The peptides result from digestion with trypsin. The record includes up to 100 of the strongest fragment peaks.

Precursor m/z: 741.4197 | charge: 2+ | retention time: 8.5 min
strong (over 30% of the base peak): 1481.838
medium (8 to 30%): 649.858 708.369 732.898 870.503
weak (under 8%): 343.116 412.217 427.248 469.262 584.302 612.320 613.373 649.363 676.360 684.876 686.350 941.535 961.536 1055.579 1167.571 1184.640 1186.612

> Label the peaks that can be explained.
b4 427.248; y10-NH3^2 584.302; y5 613.373; y11^2 649.363; y12-NH3^2 676.360; y12^2 684.876; p-NH3^2 732.898; y7 870.503; y8 941.535; y9 1055.579; y10 1184.640; p 1481.838

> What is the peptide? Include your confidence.
IAIENAEKPIEVR 0.99

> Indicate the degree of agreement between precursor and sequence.
A theoretical m/z of 741.4197 puts the error at -0.1 ppm.